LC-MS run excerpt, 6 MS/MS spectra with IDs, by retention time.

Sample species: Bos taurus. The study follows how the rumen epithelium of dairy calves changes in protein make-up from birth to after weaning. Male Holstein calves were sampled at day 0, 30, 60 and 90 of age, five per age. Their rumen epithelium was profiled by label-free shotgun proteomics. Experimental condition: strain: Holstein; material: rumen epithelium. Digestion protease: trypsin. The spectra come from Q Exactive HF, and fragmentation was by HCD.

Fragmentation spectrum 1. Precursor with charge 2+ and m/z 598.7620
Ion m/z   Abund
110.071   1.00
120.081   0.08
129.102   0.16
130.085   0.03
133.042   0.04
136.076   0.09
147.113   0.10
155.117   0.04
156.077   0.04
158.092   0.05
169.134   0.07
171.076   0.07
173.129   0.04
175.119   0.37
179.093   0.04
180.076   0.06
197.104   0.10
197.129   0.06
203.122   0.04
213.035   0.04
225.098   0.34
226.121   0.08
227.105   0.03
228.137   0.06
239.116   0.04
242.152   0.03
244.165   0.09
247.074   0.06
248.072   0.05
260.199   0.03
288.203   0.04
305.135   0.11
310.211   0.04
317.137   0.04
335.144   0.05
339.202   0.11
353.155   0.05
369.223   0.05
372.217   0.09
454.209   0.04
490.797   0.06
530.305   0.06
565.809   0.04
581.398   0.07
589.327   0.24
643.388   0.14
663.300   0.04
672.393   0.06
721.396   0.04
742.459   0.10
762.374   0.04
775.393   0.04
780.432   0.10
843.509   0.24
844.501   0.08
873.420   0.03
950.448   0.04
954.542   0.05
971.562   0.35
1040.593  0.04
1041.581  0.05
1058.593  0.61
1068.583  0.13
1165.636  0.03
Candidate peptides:
  MDSTVC[+57.0215]MPQK [90%]
Molecular formula: C47H81N13O17S3 | Backbone bonds with an ion: 5 of 9
Assignments: 129.102 [y1-18], 130.085 [y1-17], 133.042 [Imm-C(cam)], 147.113 [y1], 247.074 [b2], 372.217 [y3], 663.300 [y5], 762.374 [y6], 950.448 [y8]
Probable second peptide in the scan: HSQTVLNQLR (2+, m/z 598.33): 175.119 [y1], 225.098 [b2], 288.203 [y2], 353.155 [b3], 454.209 [b4], 530.305 [y4], 643.388 [y5], 742.459 [y6], 843.509 [y7], 971.562 [y8], 1058.593 [y9]

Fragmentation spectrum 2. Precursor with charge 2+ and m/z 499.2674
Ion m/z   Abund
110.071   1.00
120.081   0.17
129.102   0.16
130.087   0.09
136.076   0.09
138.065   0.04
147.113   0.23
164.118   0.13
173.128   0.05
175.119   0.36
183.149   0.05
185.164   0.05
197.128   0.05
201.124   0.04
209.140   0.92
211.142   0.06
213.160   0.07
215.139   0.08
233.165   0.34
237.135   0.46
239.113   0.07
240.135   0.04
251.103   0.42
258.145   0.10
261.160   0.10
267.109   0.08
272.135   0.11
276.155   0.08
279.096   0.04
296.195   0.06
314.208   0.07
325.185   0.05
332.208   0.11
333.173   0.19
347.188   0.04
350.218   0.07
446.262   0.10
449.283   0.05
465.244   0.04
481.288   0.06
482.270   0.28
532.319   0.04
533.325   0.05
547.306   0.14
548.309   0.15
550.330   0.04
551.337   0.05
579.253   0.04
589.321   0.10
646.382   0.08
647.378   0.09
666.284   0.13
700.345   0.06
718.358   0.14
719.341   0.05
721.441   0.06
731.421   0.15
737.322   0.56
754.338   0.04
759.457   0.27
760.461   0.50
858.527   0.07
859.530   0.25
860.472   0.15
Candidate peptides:
  HEMLQALR [90%]
Molecular formula: C42H72N14O12S | Backbone bonds with an ion: 3 of 7
Assignments: 110.071 [Imm-H], 175.119 [y1], 239.113 [a2], 267.109 [b2], 731.421 [y6], 860.472 [y7]
Probable second peptide in the scan: HVLVTLGEK (2+, m/z 498.30): 147.113 [y1], 237.135 [b2], 276.155 [y2], 350.218 [b3], 446.262 [y4], 449.283 [b4], 547.306 [y5], 646.382 [y6], 759.457 [y7], 858.527 [y8]

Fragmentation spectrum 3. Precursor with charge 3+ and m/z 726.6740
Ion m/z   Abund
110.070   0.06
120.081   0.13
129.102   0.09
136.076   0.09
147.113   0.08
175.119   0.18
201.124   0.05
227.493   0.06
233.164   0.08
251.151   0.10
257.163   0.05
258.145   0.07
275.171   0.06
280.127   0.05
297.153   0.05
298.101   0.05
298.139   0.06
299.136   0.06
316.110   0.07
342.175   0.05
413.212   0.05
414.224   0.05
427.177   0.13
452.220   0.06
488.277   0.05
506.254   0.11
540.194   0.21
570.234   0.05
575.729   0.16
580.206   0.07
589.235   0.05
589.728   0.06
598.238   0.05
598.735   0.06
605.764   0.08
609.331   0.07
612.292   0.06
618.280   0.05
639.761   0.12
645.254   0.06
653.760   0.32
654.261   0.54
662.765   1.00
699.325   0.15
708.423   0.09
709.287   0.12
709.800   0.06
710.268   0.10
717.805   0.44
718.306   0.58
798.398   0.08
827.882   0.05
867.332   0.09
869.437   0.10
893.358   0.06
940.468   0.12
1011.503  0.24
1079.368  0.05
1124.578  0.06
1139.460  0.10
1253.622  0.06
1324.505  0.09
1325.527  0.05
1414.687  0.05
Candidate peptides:
  MDKNASTFEDVAAVSSSYQK [90%]
Molecular formula: C92H144N24O35S | Backbone bonds with an ion: 8 of 19
Assignments: 120.081 [Imm-F], 129.102 [y1-18], 136.076 [Imm-Y], 147.113 [y1], 258.145 [y2-17], 275.171 [y2], 298.139 [y5-17^2+], 570.234 [b10^2+], 612.292 [y5], 699.325 [y6], 798.398 [y7], 869.437 [y8], 940.468 [y9], 1139.460 [b10]

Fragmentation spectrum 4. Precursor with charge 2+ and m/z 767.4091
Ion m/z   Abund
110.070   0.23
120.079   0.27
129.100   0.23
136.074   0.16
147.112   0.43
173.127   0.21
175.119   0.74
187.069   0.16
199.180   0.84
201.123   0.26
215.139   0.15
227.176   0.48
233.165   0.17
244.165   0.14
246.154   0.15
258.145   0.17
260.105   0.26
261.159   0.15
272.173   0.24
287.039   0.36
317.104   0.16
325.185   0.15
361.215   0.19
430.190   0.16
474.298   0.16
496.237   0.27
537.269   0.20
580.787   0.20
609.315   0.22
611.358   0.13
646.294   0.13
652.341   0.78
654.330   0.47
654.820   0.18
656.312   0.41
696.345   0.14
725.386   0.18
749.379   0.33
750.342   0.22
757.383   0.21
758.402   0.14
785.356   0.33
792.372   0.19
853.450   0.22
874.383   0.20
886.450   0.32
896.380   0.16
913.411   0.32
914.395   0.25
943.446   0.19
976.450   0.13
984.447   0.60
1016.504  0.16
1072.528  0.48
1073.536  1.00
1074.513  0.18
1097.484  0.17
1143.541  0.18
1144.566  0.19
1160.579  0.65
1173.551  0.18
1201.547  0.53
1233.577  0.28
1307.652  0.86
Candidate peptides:
  LIFSGYQNHLSVR [99%]
Molecular formula: C70H108N20O19 | Backbone bonds with an ion: 10 of 12
Assignments: 110.070 [Imm-H], 120.079 [Imm-F], 136.074 [Imm-Y], 175.119 [y1], 199.180 [a2], 227.176 [b2], 361.215 [y3], 474.298 [y4], 537.269 [y9^2+], 580.787 [y10^2+], 611.358 [y5], 654.330 [y11^2+], 725.386 [y6], 758.402 [precursor-18^2+], 792.372 [b7-17], 853.450 [y7], 1016.504 [y8], 1073.536 [y9], 1143.541 [y10-17], 1160.579 [y10], 1307.652 [y11]

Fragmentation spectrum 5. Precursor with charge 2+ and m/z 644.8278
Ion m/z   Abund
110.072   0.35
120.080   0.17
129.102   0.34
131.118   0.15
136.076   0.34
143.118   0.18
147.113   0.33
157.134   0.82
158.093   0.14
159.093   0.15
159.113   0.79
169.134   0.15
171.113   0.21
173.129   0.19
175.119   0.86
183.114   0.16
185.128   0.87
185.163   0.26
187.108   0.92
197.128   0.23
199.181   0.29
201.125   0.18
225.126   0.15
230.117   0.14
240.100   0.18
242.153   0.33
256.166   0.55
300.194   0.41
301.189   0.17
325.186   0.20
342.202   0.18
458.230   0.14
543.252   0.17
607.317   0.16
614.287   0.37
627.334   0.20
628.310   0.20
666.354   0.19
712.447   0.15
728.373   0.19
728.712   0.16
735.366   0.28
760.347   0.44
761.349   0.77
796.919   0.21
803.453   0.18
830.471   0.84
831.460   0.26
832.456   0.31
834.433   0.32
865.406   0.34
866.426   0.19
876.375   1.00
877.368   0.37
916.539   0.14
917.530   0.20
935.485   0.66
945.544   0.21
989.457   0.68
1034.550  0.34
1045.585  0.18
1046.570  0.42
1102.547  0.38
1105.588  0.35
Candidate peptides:
  SVLLDFAC[+57.0215]AHR [99%]
Molecular formula: C56H89N17O16S | Backbone bonds with an ion: 7 of 10
Assignments: 110.072 [Imm-H], 120.080 [Imm-F], 158.093 [y1-17], 159.113 [a2], 175.119 [y1], 187.108 [b2], 300.194 [b3], 342.202 [int. LLD], 543.252 [y4], 614.287 [y5], 761.349 [y6], 876.375 [y7], 989.457 [y8], 1102.547 [y9]
Probable second peptide in the scan: AIAVTVQEMVTK (2+, m/z 645.36): 147.113 [y1], 185.128 [b2], 256.166 [b3], 607.317 [y5], 735.366 [y6], 834.433 [y7], 935.485 [y8], 1034.550 [y9], 1105.588 [y10]

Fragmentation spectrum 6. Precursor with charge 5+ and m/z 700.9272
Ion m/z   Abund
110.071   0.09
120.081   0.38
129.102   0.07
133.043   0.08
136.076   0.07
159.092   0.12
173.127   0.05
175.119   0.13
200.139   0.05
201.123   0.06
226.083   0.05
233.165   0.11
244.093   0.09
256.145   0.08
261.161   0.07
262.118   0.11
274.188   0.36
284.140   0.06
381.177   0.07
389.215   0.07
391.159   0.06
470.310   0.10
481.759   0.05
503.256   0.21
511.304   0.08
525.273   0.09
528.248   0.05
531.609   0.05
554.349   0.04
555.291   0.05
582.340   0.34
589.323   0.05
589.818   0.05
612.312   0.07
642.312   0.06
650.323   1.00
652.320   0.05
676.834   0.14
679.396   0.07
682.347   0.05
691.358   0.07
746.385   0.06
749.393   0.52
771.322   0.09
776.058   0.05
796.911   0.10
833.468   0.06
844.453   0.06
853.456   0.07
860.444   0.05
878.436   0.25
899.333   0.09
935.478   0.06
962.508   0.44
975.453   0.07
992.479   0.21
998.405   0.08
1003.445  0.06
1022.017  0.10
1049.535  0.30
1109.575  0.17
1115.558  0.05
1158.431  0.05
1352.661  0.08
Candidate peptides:
  QENMHFEVC[+57.0215]PWSSYLTGAWKPDTEHPVVR [90%]
Molecular formula: C157H226N42O46S2 | Backbone bonds with an ion: 10 of 28
Assignments: 110.071 [Imm-H], 120.081 [Imm-F], 133.043 [Imm-C(cam)], 136.076 [Imm-Y], 159.092 [Imm-W], 175.119 [y1], 274.188 [y2], 470.310 [y4], 525.273 [y9^2+], 531.609 [y14^3+], 589.323 [y10^2+], 746.385 [y13^2+], 776.058 [y20^3+], 796.911 [y14^2+], 844.453 [y15-18^2+], 853.456 [y15^2+], 899.333 [b7-17], 998.405 [b8-17], 1022.017 [y18^2+], 1049.535 [y9], 1158.431 [b9-17]